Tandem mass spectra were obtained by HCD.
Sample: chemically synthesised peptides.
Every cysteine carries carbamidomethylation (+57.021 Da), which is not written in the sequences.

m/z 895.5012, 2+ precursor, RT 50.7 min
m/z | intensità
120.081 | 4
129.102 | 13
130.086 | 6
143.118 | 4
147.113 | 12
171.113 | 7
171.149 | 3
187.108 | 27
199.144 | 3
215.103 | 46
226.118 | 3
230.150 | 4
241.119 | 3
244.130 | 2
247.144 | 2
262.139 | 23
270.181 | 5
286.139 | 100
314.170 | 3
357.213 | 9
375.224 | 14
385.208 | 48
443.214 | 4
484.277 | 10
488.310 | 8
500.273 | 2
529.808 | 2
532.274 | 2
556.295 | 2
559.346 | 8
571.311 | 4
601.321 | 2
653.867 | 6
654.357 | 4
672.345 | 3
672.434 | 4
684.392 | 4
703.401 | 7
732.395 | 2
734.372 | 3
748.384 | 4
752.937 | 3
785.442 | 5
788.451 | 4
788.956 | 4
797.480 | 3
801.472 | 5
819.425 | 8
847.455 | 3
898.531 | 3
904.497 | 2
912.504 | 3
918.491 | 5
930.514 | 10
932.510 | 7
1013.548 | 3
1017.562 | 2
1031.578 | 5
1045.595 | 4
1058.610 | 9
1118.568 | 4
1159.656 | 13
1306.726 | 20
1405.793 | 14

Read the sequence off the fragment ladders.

Precursor m/z = 895.5012, charge = 2+, neutral mass = 1788.988 Da.

Stepping through the y ions from the C-terminus, beginning from water plus a proton (19.018):
y1 147.113: +128.095 = K
y2 262.139: +115.026 = D
y3 375.224: +113.085 = L/I
y4 488.310: +113.086 = L/I
y5 559.346: +71.036 = A
y6 672.434: +113.088 = L/I
y7 801.472: +129.038 = E
y8 930.514: +129.042 = E
y9 1058.610: +128.096 = K
y10 1159.656: +101.046 = T
y11 1306.726: +147.070 = F
y12 1405.793: +99.067 = V
Intact peptide (MH+) less the final y ion: 384.20 = unidentified residues

b series, N-terminal residue first, counted from a proton (1.007):
b2 215.103: +214.096 = possibly D + V
b3 286.139: +71.036 = A
b4 385.208: +99.069 = V
b5 484.277: +99.069 = V
b7 732.395: +248.118 = possibly F + T
b(n) 1118.568: +386.173 = unidentified residues

What the steps support is (214.096 Da)AVVFTKEELALLDK; they leave the rest open. Leu and Ile weigh the same, so both are written L.

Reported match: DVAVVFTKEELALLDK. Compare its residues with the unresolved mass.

- DV: calculated 214.095, observed 214.096
The whole peptide comes to 1788.987 Da, against 1788.988 measured.

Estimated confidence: 99%
Fragment matches: 147.11 = y1, 262.14 = y2, 375.22 = y3, 488.31 = y4, 559.35 = y5, 672.43 = y6, 801.47 = y7, 930.51 = y8, 1058.61 = y9, 529.81 = y9++, 1159.66 = y10, 1306.73 = y11, 653.87 = y11++, 1405.79 = y12, 703.40 = y12++, 752.94 = y13++, 788.45 = y14++, 215.10 = b2, 286.14 = b3, 385.21 = b4, 484.28 = b5, 732.40 = b7, 1118.57 = b10, 129.10 = y1-H2O, 130.09 = y1-NH3, 244.13 = y2-H2O, 357.21 = y3-H2O, 912.50 = y8-H2O, 187.11 = a2, 143.12 = int VA-CO, 171.11 = int VA, 171.15 = int VV-CO, 199.14 = int VV, 230.15 = int TK, 247.14 = int VF, 270.18 = int VAV, 314.17 = int ELA, 443.21 = int EELA, 500.27 = int KEEL, 120.08 = imm. F, 788.96 = y14++ isotope